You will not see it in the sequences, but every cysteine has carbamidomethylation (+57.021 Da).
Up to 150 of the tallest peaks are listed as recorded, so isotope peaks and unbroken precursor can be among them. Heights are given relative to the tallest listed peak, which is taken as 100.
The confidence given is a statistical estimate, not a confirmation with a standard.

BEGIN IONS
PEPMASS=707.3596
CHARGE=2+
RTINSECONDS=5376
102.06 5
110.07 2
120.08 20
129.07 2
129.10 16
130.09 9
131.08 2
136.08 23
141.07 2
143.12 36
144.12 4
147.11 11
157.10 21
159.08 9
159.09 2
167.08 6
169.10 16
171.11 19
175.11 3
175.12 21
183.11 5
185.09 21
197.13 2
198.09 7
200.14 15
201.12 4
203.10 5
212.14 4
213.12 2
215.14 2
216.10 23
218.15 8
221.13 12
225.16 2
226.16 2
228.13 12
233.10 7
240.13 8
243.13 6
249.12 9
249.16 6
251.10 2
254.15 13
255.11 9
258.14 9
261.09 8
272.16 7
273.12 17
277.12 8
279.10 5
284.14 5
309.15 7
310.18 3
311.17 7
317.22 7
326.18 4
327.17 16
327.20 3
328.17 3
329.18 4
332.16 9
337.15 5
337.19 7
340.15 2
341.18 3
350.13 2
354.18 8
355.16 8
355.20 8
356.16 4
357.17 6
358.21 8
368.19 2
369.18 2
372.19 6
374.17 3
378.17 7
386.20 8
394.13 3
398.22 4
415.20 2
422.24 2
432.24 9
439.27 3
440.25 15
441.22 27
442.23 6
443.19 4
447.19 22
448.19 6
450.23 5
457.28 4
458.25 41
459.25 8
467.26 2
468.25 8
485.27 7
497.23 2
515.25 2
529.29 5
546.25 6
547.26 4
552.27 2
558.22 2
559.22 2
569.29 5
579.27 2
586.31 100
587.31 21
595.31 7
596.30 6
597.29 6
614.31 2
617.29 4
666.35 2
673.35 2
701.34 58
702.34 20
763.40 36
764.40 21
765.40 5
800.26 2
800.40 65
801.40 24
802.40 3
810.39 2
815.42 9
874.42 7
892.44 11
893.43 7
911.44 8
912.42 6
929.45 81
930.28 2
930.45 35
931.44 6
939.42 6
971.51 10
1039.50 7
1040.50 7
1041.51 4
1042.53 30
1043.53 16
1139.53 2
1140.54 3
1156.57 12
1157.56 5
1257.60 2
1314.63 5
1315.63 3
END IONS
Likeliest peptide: VGTNLEVDGAPWR [firm]
Calculated monoisotopic mass: 1412.7048 Da
Share of listed intensity explained: 58%
Bond coverage: 11 of 12
Annotated peaks:
586.31  y5
929.45  y8
800.40  y7
701.34  y6
458.25  y3
930.45  y8 M+1
1042.53  y9
441.22  y3-NH3
801.40  y7 M+1
216.10  int. TN
587.31  y5 M+1
175.12  y1
157.10  b2
702.34  y6 M+1
273.12  int. GTN
129.10  a2
169.10  int. AP
1043.53  y9 M+1
200.14  int. NL-CO
228.13  int. NL
1156.57  y10
258.14  b3
255.11  int. GTN-H2O
159.08  int. GT
386.20  int. GTNL
468.25  b5-NH3
355.16  b4-NH3
240.13  b3-H2O
354.18  b4-H2O
911.44  y8-H2O
459.25  y3 M+1
198.09  int. TN-H2O
485.27  b5
311.17  int. TNL-H2O
442.23  y3-NH3 M+1
596.30  b6-H2O
243.13  int. LE
372.19  b4
597.29  b6-NH3
912.42  y8-NH3
357.17  int. NLE
102.06  imm. E
569.29  y5-NH3
529.29  y4
1314.63  y12
284.14  int. PW
356.16  b4-NH3 M+1
457.28  a5
329.18  int. TNL
1315.63  y12 M+1
802.40  y7 M+2
141.07  int. GT-H2O
467.26  b5-H2O
614.31  b6
159.09  imm. W
131.08  int. GT-CO
810.39  b8-H2O
129.07  int. GA
215.14  int. LE-CO
Looks chimeric with: GLTTFEPAYDVAK, 2+, precursor 706.36. Ions: y1 147.11, b2 171.11, y2 218.15, b3 272.16, y3 317.22, y4 432.24, y5 595.31, y6 666.35, y7 763.40, y8 892.44

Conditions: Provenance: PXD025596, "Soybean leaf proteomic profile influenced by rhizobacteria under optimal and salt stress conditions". The origin of the sample is Glycine max. Sample conditions: material: leaf; setting: growth chamber, vermiculite; time: 28 days after planting. The digest was prepared with trypsin. Data acquired on Q Exactive HF.